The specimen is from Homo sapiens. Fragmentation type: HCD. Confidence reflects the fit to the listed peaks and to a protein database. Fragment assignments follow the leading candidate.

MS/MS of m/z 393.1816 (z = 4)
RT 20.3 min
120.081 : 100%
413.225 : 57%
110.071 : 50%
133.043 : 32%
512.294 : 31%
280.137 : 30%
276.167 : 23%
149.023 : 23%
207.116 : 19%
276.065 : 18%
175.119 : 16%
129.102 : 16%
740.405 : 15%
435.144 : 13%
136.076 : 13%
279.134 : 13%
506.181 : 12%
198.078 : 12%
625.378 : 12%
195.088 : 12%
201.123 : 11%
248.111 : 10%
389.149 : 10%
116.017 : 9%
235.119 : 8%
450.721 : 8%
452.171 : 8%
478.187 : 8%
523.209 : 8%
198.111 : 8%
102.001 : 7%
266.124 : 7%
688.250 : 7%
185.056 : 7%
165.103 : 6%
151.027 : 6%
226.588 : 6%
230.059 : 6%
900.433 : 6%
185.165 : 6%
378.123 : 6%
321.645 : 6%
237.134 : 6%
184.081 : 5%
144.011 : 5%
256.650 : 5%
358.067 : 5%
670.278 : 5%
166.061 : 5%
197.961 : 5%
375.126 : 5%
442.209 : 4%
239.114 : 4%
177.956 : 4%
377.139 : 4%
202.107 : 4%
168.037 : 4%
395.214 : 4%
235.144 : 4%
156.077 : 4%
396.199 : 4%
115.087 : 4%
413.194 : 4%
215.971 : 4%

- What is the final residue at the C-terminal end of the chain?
  Arginine, R.

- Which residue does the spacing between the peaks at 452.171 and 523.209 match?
  It works out to 71.038, which fits alanine (A) (residue mass 71.037).

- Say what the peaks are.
  175.12 (y1 +R); 276.17 (y2 +T); 413.23 (y3 +H); 207.12 (y3²⁺); 512.29 (y4 +V); 256.65 (y4²⁺); 625.38 (y5 +L); 740.41 (y6 +D); 900.43 (y7 +C[Carbamidomethyl]); 450.72 (y7²⁺); 198.08 (b3²⁺ +C[Carbamidomethyl]PH); 452.17 (b4 +G); 226.59 (b4²⁺); 523.21 (b5 +A); 670.28 (b6 +F); 395.21 (y3-H2O); 396.20 (y3-NH3); 198.11 (y3-H2O²⁺); 442.21 (y7-NH3²⁺); 377.14 (b3-H2O); 133.04 (a1); 195.09 (internal HG); 235.12 (internal PH); 237.13 (internal VH); 239.11 (internal HT); 266.12 (internal HGA); 276.07 (internal C[Carbamidomethyl]D); 389.15 (internal C[Carbamidomethyl]DL); 413.19 (internal HGAF); 110.07 (immonium H); 120.08 (immonium F)

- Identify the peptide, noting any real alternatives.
  C[Carbamidomethyl]PHGAFC[Carbamidomethyl]DLVHTR
P(correct): 0.99

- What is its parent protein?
  Progranulin (GRN, P28799), residues 165 to 177.

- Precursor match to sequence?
  The theoretical m/z is 393.1817, which gives an error of -0.2 ppm.

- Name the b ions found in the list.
  b3, b4, b5 and b6.

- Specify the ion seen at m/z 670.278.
  The peak at m/z 670.278 is assigned to b6, which represents the first 6 residues (CPHGAF), charge 1+.